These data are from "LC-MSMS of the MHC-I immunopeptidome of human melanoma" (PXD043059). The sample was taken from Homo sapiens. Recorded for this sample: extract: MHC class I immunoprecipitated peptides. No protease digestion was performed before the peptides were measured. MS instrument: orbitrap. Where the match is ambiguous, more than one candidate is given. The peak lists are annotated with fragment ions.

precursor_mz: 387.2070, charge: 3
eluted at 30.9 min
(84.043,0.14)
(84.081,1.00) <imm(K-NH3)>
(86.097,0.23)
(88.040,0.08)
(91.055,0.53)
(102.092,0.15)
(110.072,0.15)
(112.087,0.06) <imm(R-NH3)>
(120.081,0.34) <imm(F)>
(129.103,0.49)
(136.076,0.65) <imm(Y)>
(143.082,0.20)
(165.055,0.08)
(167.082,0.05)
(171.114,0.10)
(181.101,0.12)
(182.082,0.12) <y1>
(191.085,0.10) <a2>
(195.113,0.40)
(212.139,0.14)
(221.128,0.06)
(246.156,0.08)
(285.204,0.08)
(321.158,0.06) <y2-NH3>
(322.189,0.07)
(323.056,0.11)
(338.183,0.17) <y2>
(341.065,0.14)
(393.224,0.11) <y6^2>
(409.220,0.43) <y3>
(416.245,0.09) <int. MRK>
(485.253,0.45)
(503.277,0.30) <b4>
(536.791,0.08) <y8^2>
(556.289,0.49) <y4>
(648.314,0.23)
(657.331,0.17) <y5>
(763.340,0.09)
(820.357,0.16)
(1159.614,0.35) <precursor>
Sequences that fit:
  SMRKTFARY (confidence 0.99)
Formula: C51H82N16O13S | Mass error: +2.0 ppm | Share of listed intensity explained: 51% | Backbone bonds with an ion: 7 of 8 | Source protein: DNA replication licensing factor MCM2 (MCM2, P49736) | Position in protein: 813-821 | Taxon: Homo sapiens | Precursor neutral mass: 1158.599 Da